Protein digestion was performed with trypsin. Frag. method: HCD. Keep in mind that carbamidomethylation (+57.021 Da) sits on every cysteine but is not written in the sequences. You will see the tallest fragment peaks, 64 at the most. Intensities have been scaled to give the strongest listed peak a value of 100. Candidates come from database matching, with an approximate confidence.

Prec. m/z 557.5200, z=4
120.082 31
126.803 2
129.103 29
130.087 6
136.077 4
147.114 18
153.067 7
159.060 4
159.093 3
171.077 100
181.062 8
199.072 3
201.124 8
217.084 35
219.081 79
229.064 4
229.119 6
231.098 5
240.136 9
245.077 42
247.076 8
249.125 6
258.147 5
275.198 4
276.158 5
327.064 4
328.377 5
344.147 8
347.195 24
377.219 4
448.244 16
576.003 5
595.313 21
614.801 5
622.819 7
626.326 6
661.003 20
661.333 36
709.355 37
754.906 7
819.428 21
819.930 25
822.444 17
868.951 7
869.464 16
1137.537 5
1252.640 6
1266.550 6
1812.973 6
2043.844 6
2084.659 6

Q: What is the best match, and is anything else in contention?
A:
1) DMDEVEEKSKDVINFTAEK, confident

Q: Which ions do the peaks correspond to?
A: Imm-F (120.082) | y1-H2O+ (129.103) | y1-NH3+ (130.087) | y1+ (147.114) | internal-EV-CO (201.124) | internal-DE-CO (217.084) | a2+ (219.081) | b2-H2O+ (229.064) | internal-EV (229.119) | internal-DE (245.077) | b2+ (247.076) | internal-FT (249.125) | y2-H2O+ (258.147) | y2+ (276.158) | internal-DEV (344.147) | y3+ (347.195) | y4+ (448.244) | y5+ (595.313) | y17+++ (661.003) | y17+++ isotope (661.333) | y6+ (709.355) | y13++ (754.906) | y14++ (819.428) | y14++ isotope (819.930) | y7+ (822.444)

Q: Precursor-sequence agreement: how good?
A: We calculate m/z 557.5163, so the error is +6.6 ppm.